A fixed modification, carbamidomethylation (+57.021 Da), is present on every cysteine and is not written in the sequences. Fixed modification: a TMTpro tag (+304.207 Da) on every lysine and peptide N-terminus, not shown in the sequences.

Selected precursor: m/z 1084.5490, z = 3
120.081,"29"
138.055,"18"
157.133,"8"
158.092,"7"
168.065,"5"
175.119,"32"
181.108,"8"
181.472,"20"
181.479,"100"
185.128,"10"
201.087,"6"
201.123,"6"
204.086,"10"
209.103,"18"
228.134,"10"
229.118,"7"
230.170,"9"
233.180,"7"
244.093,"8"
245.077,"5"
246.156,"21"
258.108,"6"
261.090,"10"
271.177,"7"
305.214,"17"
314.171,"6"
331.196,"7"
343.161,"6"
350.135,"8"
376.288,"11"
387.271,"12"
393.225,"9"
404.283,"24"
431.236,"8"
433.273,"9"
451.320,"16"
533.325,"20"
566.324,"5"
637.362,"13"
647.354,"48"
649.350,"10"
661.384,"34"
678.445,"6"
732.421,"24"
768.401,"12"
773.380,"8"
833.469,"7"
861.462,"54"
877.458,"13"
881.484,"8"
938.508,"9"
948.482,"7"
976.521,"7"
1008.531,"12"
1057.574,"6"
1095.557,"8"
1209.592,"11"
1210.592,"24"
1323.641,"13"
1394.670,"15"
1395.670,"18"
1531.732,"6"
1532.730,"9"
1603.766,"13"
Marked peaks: y1 175.119; y3 387.271; y5 647.354; y8 948.482; y11 1209.592; y12 1323.641; y13 1394.670; y14 1531.732; b1 404.283; b2 533.325; b3 661.384; b4 732.421; b5 861.462; b6 1008.531; b7 1095.557; b8 1210.592; y1-NH3 158.092; y2-NH3 271.177; a1 376.288; a5 833.469; int(AH-CO) 181.108; int(AE) 201.087; int(DL-CO) 201.123; int(AH) 209.103; int(LN) 228.134; int(DL) 229.118; int(EQ) 258.108; int(ME) 261.090; int(DLN) 343.161; int(FSD) 350.135; imm. F 120.081; cleaved tag 305.214; y13 13C 1395.670; y14 13C 1532.730
Possible peptides: {"VEQAEFSDLNLVAHANGGFSVDMEVLR": "moderate, 80%", "VEQAEFSDLNLVAHANGGFVSDMEVLR": "very low, 20%"}
Precursor neutral mass: 3250.625 Da

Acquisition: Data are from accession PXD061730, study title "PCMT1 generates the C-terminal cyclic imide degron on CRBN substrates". Species listed for the study: Homo sapiens and Mus musculus. Proteins were cut into peptides with trypsin. Instrument and fragmentation method: Orbitrap Eclipse, HCD.